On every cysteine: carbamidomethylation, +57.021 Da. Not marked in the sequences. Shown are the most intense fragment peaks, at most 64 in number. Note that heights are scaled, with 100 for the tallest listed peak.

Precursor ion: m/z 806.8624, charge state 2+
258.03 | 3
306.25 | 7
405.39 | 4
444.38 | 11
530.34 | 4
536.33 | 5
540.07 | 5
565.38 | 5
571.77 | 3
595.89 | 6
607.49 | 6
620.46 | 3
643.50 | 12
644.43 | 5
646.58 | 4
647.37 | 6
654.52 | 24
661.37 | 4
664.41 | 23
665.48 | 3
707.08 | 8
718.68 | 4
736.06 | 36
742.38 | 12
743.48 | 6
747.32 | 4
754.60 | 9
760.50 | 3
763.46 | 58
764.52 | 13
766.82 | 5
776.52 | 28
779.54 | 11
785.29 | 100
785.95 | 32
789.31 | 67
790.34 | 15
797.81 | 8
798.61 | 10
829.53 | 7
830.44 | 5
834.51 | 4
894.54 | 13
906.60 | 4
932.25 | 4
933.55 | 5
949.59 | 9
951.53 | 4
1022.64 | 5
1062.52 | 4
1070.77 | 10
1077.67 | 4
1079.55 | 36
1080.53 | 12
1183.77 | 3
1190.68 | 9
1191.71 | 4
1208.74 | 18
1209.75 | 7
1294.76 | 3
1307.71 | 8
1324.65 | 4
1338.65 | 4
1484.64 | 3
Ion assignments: 536.33: y4 | 664.41: y5 | 779.54: y6 | 894.54: y7 | 1022.64: y8 | 1079.55: y9 | 1307.71: y11 | 654.52: y11++ | 736.06: y12++ | 306.25: b2 | 834.51: b7 | 949.59: b8 | 1077.67: b9 | 646.58: y5-H2O | 647.37: y5-NH3 | 1062.52: y9-NH3 | 1190.68: b10-H2O or y10-H2O | 1208.74: y10 or b10 | 665.48: y5 iso1 | 1080.53: y9 iso1
Interpretation: (+43.01)-VYVEGKDDQMEEK - fair, 80%

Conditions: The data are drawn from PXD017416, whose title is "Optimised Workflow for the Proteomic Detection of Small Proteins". The sample originates from Bacillus subtilis subsp. subtilis str. 168. The sample: strain: 168 trp+; material: cells; extract: Lys-C digest; method: LTQ Orbitrap Elite, CID. Peptides were fragmented with CID. Fragment masses are of low resolution, good to about 0.5 m/z.